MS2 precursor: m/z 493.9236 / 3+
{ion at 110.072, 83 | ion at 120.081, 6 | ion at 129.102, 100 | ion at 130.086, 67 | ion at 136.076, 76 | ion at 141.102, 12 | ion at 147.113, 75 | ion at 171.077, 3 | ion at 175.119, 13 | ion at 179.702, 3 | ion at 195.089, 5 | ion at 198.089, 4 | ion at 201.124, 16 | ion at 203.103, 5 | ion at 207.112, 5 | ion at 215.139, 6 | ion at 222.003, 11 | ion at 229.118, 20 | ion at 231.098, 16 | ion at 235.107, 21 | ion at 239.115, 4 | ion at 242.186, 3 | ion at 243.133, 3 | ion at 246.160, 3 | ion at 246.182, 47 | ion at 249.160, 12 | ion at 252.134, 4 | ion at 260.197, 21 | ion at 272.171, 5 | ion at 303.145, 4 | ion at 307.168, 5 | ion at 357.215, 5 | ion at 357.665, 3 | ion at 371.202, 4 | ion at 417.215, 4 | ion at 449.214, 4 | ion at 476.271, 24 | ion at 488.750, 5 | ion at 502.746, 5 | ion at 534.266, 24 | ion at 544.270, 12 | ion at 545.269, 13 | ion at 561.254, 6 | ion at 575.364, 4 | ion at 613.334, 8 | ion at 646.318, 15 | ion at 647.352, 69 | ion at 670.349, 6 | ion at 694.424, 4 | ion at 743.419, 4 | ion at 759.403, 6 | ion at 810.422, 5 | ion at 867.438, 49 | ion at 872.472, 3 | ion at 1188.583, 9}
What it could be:
1. IYRVDYGHTEVK (confidence 99%)
Error: -1.9 ppm
Intensity explained: 79%
Bonds covered: 6 of 11
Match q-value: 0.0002
Residues the ladder does not order: I1-D5, T9-E10
Ions assigned: 110.072: imm(H), 129.102: y1-H2O+, 130.086: y1-NH3+, 136.076: imm(Y), 147.113: y1+, 195.089: int GH, 201.124: int EV-CO, 203.103: int TE-CO, 229.118: int EV, 231.098: int TE, 239.115: int HT, 246.182: y2+, 249.160: a2+, 307.168: y5++, 357.215: y3-H2O+, 371.202: int RVD, 417.215: y7++, 476.271: y4+, 502.746: b8++, 534.266: int YRVD, 544.270: b9-H2O++, 613.334: y5+, 647.352: b5+, 670.349: y6+, 810.422: b6+, 867.438: b7+

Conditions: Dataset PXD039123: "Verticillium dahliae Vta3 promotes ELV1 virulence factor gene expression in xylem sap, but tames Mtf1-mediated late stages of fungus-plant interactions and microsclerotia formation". The biological material was derived from Verticillium dahliae JR2. Enzymatic digestion was performed using trypsin. The peptides were measured on Q Exactive HF. Note that fragments of known charge are reported as if singly charged.